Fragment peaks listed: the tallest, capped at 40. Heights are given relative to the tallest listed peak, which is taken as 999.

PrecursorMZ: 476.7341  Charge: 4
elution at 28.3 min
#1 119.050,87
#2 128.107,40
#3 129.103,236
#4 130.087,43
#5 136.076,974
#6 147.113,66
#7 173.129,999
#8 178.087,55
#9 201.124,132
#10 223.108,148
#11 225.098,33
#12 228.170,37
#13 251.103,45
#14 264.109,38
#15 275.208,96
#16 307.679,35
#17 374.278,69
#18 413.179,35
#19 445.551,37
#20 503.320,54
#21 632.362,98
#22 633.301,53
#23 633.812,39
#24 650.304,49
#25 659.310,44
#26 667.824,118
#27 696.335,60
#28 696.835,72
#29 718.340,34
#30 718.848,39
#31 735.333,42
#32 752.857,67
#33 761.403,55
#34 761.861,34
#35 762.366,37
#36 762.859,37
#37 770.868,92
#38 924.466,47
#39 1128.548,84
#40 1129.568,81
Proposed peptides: {"SLYSTSHGFYEEEVKK": "99%"}
Modified residues: none | Chemical formula: C86H126N20O29 | Monoisotopic mass: 1902.9000 Da | Error: +3.8 ppm | Explained intensity: 82% | Bonds covered: 10 of 15 | Protein: Ethylmalonyl-CoA decarboxylase (ECHDC1, Q9NTX5) | Position in protein: 30-45 | Measured neutral mass: 1902.907 Da
Marked peaks:
y1-H2O+	129.10
y1-NH3+	130.09
immonium Y	136.08
y1+	147.11
a2+	173.13
b2+	201.12
internal YS-CO	223.11
internal SH	225.10
internal VK	228.17
internal YS	251.10
y2+	275.21
y5-H2O++	307.68
y3+	374.28
internal STSH	413.18
y4+	503.32
y5+	632.36
y11-H2O++	667.82
y12-H2O++	718.34
y12-H2O++ iso1	718.85
y6+	761.40
y13-H2O++	761.86
y13-H2O++ iso1	762.37
y13++	770.87
y7+	924.47
y9+	1128.55

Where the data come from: Organism(s): Homo sapiens. Precursor fragmentation: HCD.